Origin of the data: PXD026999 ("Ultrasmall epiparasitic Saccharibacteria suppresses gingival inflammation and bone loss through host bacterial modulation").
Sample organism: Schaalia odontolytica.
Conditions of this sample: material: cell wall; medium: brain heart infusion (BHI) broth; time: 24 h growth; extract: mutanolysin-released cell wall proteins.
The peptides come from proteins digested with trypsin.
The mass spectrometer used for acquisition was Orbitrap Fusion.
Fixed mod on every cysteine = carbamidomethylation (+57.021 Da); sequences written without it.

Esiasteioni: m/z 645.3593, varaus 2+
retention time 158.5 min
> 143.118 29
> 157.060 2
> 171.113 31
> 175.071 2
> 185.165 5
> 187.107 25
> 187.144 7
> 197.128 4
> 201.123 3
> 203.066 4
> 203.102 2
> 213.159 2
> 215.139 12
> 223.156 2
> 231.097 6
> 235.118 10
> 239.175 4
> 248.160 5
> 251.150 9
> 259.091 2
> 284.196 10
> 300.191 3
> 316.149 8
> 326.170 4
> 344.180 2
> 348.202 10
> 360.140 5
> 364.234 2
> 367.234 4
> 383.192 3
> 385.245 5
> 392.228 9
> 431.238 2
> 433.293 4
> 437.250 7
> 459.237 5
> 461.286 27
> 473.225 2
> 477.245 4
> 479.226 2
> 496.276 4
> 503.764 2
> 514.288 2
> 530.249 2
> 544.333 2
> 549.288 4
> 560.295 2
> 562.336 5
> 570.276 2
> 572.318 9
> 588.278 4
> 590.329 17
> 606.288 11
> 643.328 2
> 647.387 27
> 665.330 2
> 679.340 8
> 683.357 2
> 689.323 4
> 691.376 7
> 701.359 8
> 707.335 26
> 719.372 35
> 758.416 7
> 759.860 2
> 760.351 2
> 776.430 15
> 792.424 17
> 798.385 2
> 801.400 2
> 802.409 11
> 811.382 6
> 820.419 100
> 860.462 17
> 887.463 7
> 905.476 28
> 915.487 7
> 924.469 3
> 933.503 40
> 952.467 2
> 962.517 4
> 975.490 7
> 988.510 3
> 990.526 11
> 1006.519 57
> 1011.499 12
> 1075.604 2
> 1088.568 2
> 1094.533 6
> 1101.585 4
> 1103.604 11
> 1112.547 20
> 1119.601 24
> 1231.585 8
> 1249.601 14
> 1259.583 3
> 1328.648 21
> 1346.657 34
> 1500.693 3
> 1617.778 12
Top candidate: AVITEEPLHLPA
Estimated confidence: firm, 99%
Mods: none; Mass error: +1.0 ppm; Neutral mass: 1288.704 Da
Peak assignments: {"a2": 143.118, "b2": 171.113, "y2": 187.107, "b3": 284.196, "y3": 300.191, "internal ITE-H2O": 326.170, "internal ITE": 344.180, "internal PLH": 348.202, "internal TEE": 360.140, "internal LHL": 364.234, "b4-H2O": 367.234, "b4": 385.245, "y4": 437.250, "internal PLHL": 461.286, "internal ITEE": 473.225, "internal EPLH": 477.245, "b5-H2O": 496.276, "y9^2+": 503.764, "b5": 514.288, "b6": 643.328, "y6": 647.387, "y7-H2O": 758.416, "y7": 776.430, "y8-H2O": 887.463, "y8": 905.476, "y9-H2O": 988.510, "b9": 990.526, "y9": 1006.519, "y10-H2O": 1101.585, "b10": 1103.604, "y10": 1119.601}